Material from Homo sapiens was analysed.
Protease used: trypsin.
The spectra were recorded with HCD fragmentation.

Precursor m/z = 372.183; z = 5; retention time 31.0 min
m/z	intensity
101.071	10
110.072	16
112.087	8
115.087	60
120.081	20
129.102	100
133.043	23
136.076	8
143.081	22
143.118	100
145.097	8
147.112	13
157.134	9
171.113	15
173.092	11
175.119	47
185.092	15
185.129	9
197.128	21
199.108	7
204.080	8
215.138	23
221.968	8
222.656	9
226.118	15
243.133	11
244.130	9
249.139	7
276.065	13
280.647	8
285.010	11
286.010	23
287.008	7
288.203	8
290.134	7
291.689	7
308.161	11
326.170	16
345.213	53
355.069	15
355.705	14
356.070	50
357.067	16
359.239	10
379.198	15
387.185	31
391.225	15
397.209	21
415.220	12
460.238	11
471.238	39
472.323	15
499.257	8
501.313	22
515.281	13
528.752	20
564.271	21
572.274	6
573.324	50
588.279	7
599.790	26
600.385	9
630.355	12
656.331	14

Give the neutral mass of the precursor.
With 1.00728 as the proton mass, (m/z − 1.00728) × 5 = 1855.879 Da.

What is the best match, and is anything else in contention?
1. AAC(cam)DKLAADC(cam)AHELRR, confident

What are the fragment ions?
110.072 = imm(H); 112.087 = imm(R-NH3); 115.087 = a2; 133.043 = imm(C(cam)); 143.081 = b2; 175.119 = y1; 222.656 = y3++; 355.705 = y5++; 391.225 = y6++; 471.238 = y7++; 528.752 = y8++; 564.271 = y9++; 572.274 = y14+++; 599.790 = y10++; 656.331 = y11++

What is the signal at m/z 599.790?
Identity of m/z 599.790: y10++ - the last 10 residues (AADCAHELRR), charge 2+.

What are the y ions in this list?
y1, y3, y5, y6, y7, y8, y9, y10, y11 and y14.